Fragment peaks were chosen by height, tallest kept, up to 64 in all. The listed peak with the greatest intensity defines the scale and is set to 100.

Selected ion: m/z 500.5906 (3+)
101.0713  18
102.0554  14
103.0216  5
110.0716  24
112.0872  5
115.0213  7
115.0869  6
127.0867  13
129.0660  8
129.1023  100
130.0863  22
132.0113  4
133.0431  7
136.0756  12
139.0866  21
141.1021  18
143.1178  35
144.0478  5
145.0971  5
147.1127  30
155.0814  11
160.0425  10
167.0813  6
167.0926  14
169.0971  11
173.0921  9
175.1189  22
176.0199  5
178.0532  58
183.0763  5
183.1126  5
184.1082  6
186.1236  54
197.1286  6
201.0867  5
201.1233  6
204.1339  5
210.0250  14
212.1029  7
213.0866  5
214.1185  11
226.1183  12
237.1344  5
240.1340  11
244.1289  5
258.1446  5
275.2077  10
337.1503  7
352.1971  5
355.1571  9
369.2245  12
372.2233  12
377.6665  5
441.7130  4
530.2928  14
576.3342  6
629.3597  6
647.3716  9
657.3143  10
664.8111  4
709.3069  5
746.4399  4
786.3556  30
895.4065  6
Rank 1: GPNYH(cam)QVAATEKK, probability 40%; alternatively (cam)-GPNYHQVAATEKK, probability 30%
Neutral mass: 1498.750 Da
Peak annotations (first sequence): Imm-Q = 101.0713; Imm-E = 102.0554; Imm-H = 110.0716; a2 = 127.0867; y1-18 = 129.1023; y1-17 = 130.0863; Imm-Y = 136.0756; y1 = 147.1127; b2 = 155.0814; y2 = 275.2077; b6^2 = 377.6665; y5 = 576.3342; y6-18 = 629.3597; y6 = 647.3716; y7 = 746.4399

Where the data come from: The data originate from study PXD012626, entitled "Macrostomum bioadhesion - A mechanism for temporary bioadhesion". The sample under study is from Macrostomum lignano. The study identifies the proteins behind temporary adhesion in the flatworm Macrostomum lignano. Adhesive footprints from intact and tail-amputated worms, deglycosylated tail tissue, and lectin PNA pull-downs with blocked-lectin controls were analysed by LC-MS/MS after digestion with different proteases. Footprint, tail tissue or PNA pull-down proteins reduced (DTT), alkylated (iodoacetamide), digested with trypsin, chymotrypsin, V8, LysC or LysN, ZipTip C18 cleanup; nano-HPLC C18 column coupled to Q Exactive. Sample details: strain: DV1; material: adhesive footprints. Protease: trypsin. Spectra from Q Exactive, fragmentation method HCD.